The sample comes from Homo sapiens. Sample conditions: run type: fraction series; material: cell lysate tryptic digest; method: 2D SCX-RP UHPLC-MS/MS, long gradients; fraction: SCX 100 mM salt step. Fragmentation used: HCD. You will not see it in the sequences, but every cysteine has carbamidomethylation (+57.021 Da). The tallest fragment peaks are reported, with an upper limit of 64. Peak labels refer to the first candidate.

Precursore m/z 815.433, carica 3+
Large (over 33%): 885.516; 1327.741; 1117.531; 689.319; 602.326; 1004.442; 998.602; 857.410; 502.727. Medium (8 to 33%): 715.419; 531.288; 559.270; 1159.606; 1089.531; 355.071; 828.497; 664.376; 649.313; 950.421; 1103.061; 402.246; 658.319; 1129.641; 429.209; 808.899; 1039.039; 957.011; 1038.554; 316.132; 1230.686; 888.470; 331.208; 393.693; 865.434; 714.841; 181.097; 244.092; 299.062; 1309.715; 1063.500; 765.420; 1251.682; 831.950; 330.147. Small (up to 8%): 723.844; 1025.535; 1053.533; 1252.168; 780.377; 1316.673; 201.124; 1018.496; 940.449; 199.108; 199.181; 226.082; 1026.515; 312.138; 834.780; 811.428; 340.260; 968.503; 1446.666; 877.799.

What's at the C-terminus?
That is arginine (R).

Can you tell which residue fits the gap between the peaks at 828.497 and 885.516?
For a gap of 57.019, the match is glycine (G), with residue mass 57.021.

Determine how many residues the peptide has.
Residue count: 23.

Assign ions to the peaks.
331.208: y3, 402.246: y4, 531.288: y5, 602.326: y6, 828.497: y8, 885.516: y9, 998.602: y10, 1129.641: y11, 1230.686: y12, 1327.741: y13, 664.376: y13++, 689.319: b6, 393.693: b7++, 857.410: b8, 429.209: b8++, 1004.442: b9, 502.727: b9++, 1117.531: b10, 559.270: b10++, 658.319: b12++, 1446.666: b13, 723.844: b13++, 780.377: b14++, 808.899: b15++, 865.434: b16++, 940.449: b9-CH4SO, 1053.533: b10-CH4SO, 649.313: b12-H2O++, 714.841: b13-H2O++, 1089.531: a10, 181.097: internal PT-H2O, 199.108: internal PT, 312.138: internal PTM-H2O, 316.132: internal PAM(+15.99), 330.147: internal PTM

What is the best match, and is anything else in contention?
RTQTSDPAM(+15.99)LPTMIGLLAEAGVR
ID confidence: almost certain, 99%

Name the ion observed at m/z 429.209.
Ion b8++ is the peak at m/z 429.209: the first 8 residues (RTQTSDPA), charge 2+.